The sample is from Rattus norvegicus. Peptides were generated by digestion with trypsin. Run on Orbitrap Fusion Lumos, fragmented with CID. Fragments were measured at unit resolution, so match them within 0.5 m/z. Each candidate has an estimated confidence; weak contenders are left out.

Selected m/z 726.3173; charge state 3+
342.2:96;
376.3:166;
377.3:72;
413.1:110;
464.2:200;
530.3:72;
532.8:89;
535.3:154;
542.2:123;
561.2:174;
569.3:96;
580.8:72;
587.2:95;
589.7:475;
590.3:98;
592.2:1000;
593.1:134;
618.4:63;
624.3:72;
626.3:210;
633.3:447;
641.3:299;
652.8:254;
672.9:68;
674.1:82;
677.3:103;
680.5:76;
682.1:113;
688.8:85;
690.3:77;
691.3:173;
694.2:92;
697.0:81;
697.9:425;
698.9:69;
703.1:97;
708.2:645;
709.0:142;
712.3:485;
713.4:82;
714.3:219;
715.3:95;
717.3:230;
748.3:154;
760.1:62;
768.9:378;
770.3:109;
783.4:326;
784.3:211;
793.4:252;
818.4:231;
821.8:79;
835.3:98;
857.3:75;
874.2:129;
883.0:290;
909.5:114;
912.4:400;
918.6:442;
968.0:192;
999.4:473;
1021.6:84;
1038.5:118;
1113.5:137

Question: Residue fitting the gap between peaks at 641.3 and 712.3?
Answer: The spacing of 71.0 matches alanine (A), whose residue mass is 71.0.

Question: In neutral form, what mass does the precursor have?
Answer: Neutral mass = 3 × (m/z − 1.00728) = 2175.930 Da.

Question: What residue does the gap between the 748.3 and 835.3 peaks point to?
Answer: Gap: 87.0 | Match: serine (S) | Residue mass: 87.0

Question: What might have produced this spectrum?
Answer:
- (ac)-AEVAEVAAESGGGGDSGVGAC(cam)ER | very high, 99%

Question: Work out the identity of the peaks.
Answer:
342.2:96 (b3);
376.3:166 (?);
377.3:72 (?);
413.1:110 (b4);
464.2:200 (y3);
530.3:72 (?);
532.8:89 (y11(2+));
535.3:154 (y4);
542.2:123 (b5);
561.2:174 (y12(2+));
569.3:96 (?);
580.8:72 (y13-H2O(2+));
587.2:95 (?);
589.7:475 (y13(2+));
590.3:98 (?);
592.2:1000 (y5);
593.1:134 (y5 13C);
618.4:63 (?);
624.3:72 (?);
626.3:210 (?);
633.3:447 (y14(2+));
641.3:299 (b6);
652.8:254 (?);
672.9:68 (?);
674.1:82 (?);
677.3:103 (?);
680.5:76 (?);
682.1:113 (?);
688.8:85 (?);
690.3:77 (?);
691.3:173 (y6);
694.2:92 (?);
697.0:81 (?);
697.9:425 (y15(2+));
698.9:69 (?);
703.1:97 (?);
708.2:645 (?);
709.0:142 (?);
712.3:485 (b7);
713.4:82 (b7 13C);
714.3:219 (?);
715.3:95 (?);
717.3:230 (?);
748.3:154 (y7);
760.1:62 (?);
768.9:378 (y17(2+));
770.3:109 (?);
783.4:326 (b8);
784.3:211 (b8 13C);
793.4:252 (b18(2+));
818.4:231 (y18(2+) or y8-NH3);
821.8:79 (b19(2+));
835.3:98 (y8);
857.3:75 (b20(2+));
874.2:129 (?);
883.0:290 (y19(2+));
909.5:114 (y20-H2O(2+));
912.4:400 (b9);
918.6:442 (y20(2+));
968.0:192 (y21(2+));
999.4:473 (b10);
1021.6:84 (?);
1038.5:118 (?);
1113.5:137 (b12)

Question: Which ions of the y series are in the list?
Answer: y3, y4, y5, y6, y7, y8, y11, y12, y13, y14, y15, y17, y19, y20 and y21.

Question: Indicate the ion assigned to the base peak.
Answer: The signal at m/z 592.2 is annotated y5: the last 5 residues (GACER), charge 1+.

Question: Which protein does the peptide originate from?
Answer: tRNA-dihydrouridine(47) synthase [NAD(P)(+)]-like (Dus3l, Q3KRC5), residues 2 to 24.

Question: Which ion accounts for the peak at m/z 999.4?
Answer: m/z 999.4 is assigned as b10, that is, the first 10 residues (AEVAEVAAES), charge 1+.